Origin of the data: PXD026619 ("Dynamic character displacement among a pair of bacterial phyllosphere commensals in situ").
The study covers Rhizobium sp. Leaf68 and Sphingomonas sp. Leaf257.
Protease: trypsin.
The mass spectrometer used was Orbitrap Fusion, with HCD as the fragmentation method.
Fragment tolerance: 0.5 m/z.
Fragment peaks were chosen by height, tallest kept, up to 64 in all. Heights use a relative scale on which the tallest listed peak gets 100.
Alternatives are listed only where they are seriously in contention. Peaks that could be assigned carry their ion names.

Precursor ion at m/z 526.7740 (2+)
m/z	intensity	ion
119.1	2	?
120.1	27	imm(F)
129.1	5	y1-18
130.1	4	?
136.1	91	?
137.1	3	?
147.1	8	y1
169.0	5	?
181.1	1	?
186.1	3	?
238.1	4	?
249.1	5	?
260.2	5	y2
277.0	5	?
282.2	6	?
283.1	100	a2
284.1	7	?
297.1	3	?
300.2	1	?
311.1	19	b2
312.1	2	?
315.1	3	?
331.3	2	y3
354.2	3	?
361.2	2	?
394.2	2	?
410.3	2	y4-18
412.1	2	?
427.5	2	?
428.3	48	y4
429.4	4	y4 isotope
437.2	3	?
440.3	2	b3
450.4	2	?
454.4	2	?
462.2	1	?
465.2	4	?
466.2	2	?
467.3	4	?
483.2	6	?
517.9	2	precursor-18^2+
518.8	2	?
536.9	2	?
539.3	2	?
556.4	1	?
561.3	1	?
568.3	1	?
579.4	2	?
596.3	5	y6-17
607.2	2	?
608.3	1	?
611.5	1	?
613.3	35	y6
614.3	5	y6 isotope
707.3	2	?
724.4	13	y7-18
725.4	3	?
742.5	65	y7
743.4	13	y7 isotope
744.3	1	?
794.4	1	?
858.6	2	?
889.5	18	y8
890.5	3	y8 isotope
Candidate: YFEGQPAIK, 0.99
Monoisotopic mass: 1051.5338 Da
Intensity explained: 65%
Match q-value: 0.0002
Measured neutral mass: 1051.533 Da
Stretches of unproven order: G4-Q5